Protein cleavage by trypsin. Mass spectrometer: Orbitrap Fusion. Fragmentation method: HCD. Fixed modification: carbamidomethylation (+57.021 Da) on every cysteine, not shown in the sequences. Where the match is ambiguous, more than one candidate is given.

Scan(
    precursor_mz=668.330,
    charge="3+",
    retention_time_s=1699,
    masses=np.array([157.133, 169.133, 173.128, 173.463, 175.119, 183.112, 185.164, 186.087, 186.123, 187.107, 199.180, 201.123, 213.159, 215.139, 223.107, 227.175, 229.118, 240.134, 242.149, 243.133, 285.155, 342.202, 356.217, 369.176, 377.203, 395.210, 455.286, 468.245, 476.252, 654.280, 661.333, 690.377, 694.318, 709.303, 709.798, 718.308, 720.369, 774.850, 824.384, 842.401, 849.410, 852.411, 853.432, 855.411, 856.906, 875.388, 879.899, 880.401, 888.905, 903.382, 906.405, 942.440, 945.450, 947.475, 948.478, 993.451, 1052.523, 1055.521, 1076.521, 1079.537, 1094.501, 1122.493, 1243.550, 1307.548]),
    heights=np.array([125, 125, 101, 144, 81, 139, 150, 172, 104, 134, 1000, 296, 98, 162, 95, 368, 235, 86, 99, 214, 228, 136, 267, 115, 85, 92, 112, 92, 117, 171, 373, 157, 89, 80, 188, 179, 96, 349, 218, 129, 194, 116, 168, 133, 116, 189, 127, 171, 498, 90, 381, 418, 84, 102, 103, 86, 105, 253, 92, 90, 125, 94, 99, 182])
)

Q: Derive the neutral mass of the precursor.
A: 2001.968 Da, where the mass equals 3 times (m/z − 1.00728).

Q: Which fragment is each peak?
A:
199.180 → a2
227.175 → b2
342.202 → int IEV
356.217 → b3
455.286 → b4
654.280 → y11++
694.318 → y5
709.303 → y12-H2O++
709.798 → y12-NH3++
718.308 → y12++
774.850 → y13++
824.384 → y14++
842.401 → y7-CH4SO
856.906 → y15-CH4SO++
879.899 → y15-H2O++
880.401 → y15-NH3++
888.905 → y15++
906.405 → y7
945.450 → y16++
1243.550 → y11-CH4SO
1307.548 → y11

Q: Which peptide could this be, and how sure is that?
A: LIEVIQGENTPDEM(ox)RDK
Estimated probability: 99%